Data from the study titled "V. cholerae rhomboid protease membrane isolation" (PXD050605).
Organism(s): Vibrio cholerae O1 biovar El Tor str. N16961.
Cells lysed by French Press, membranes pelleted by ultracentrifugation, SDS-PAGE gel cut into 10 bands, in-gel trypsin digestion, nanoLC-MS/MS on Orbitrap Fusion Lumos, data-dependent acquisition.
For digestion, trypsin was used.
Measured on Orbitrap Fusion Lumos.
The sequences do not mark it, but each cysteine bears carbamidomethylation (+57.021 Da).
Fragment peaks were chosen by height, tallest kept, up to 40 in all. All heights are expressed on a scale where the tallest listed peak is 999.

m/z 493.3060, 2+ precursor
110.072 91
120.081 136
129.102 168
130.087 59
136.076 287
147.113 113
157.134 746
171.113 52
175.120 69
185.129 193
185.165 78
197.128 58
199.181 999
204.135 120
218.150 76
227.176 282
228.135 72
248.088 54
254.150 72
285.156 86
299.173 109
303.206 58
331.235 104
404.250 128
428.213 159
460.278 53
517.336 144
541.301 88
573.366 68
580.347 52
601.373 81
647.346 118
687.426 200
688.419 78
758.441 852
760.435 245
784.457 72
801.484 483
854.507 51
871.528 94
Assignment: AINGLLTVGK
Confidence in the match: almost certain, 99%
Modified residues: none
Molecular formula: C44H80N12O13
Explained intensity: 35%
Bonds covered: 7 of 9
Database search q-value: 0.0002
Source protein: Flagellum-specific ATP synthase (VC_2130, Q9KQ71)
Residues: 149-158
Protein's organism: Vibrio cholerae
Measured neutral mass: 984.597 Da
Stretches of unproven order: A1-I2, G4-L5
Peak assignments: 129.102 = y(1)-H2O; 130.087 = y(1)-NH3; 147.113 = y(1); 157.134 = a(2); 185.129 = b(2); 204.135 = y(2); 285.156 = internal ING; 299.173 = b(3); 303.206 = y(3); 404.250 = y(4); 517.336 = y(5); 784.457 = y(8)-NH3; 801.484 = y(8)